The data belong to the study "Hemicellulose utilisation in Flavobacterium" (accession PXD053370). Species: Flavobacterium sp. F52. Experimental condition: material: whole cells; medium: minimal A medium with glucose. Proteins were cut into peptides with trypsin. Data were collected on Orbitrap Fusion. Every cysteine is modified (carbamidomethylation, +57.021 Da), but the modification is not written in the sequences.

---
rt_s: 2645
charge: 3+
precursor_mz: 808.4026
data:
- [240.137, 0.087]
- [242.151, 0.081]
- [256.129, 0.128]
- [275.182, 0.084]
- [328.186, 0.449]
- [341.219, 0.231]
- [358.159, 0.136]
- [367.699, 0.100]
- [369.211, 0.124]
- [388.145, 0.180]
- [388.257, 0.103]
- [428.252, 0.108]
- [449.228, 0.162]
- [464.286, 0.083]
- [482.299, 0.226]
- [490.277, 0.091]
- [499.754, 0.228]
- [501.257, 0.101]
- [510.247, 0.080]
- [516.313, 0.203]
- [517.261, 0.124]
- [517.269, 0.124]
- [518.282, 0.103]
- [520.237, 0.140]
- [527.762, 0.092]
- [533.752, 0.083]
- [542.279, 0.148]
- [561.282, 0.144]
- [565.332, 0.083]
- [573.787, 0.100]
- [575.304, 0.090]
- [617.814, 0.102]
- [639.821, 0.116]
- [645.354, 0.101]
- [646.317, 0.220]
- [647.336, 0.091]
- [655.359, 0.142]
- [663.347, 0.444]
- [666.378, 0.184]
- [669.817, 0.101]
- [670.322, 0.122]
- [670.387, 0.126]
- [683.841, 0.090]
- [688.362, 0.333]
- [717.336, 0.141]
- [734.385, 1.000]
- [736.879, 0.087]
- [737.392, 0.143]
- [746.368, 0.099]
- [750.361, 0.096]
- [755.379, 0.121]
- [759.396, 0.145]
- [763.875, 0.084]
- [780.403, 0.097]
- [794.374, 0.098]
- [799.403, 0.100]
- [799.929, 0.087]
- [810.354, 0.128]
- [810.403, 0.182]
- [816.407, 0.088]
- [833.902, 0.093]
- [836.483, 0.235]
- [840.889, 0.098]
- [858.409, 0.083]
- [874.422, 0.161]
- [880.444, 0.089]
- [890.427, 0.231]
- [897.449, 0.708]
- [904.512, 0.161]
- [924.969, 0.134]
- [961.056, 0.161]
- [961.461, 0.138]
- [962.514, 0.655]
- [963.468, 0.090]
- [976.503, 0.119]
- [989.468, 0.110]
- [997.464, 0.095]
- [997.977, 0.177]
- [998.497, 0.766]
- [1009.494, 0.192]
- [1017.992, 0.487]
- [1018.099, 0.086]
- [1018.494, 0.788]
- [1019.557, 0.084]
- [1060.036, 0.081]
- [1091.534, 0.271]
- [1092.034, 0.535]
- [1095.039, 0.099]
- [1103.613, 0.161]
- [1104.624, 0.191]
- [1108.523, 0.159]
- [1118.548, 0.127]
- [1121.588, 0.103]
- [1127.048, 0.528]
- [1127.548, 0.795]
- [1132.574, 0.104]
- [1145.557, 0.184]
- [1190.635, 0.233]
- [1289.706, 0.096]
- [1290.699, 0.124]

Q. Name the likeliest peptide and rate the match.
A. AVAFGEALKDEFFTYAM(+15.99)QLQK
Certainty: confident, 99%
Other contenders: none in contention

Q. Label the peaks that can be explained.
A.
242.151,b3
367.699,y6²⁺
388.257,y3
428.252,ALKD internal
449.228,y7²⁺
499.754,y8²⁺
516.313,y4
520.237,KDEF internal
639.821,b12²⁺
646.317,b7
663.347,y5
670.387,y6-CH4SO
734.385,y6
755.379,b14-NH3²⁺
759.396,b8
763.875,b14²⁺
880.444,y14-H2O²⁺
897.449,y7
924.969,y15²⁺
989.468,y16²⁺
998.497,y8
1009.494,y17-NH3²⁺
1017.992,y17²⁺
1018.494,b18²⁺
1091.534,y18²⁺
1092.034,y18²⁺ 13C
1118.548,y19-NH3²⁺
1127.048,y19²⁺
1127.548,y9-H2O
1145.557,y9
Further peaks fit a co-eluting peptide: SPAIIFIDEIDAVGR/2 at m/z 808.44, with b3 256.129, b4 369.211, b5 482.299, y5 517.269, y8 874.422